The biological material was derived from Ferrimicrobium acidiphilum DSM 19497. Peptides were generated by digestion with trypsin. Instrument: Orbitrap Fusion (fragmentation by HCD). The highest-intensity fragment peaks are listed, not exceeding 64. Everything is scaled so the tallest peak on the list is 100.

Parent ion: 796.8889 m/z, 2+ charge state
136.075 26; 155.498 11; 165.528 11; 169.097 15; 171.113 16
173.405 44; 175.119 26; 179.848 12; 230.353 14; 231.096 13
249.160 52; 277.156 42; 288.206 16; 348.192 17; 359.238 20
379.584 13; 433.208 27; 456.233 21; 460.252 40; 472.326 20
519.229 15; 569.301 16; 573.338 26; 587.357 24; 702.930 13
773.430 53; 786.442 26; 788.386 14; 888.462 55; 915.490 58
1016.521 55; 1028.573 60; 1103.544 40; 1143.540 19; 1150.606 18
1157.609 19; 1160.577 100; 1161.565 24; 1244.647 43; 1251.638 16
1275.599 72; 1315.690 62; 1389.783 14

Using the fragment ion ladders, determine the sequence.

For the precursor at m/z 796.8889 in charge state 2+, the neutral mass is 1591.763 Da.

y-ion series, C-terminus onward, starting at 19.018 (water plus a proton):
y1 175.119: +156.101 = R
y2 288.206: +113.087 = L/I
y3 359.238: +71.032 = A
y4 472.326: +113.088 = L/I
y5 587.357: +115.031 = D
y6 773.430: +186.073 = W
y7 888.462: +115.032 = D
y8 1016.521: +128.059 = Q
y9 1103.544: +87.023 = S
y10 1160.577: +57.033 = G
y11 1275.599: +115.022 = D
The gap from the last y ion to the whole peptide (MH+) is 317.17, which corresponds to a gap, left open

b ladder from the N-terminus, baseline proton = 1.007:
b2 171.113: +170.106 = a gap, perhaps A + V, or G + L/I
b4 433.208: +262.095 = a gap, perhaps D + F, or M + M

Joining the ladders at b 171.113 and y 1275.599: 147.07 = F

These singly charged ions give only part of the sequence: (170.106 Da)FDGSQDWDLALR. Read L as L or I.

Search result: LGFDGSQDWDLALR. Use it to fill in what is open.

- LG: calculated 170.106, observed 170.106
The peptide's calculated mass is 1591.763 Da.

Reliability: 99%
Marked peaks:
mz,ion
171.113,b2
175.119,y1
288.206,y2
359.238,y3
433.208,b4
472.326,y4
587.357,y5
773.430,y6
788.386,p-17^2
888.462,y7
1016.521,y8
1103.544,y9
1143.540,y10-17
1160.577,y10
1275.599,y11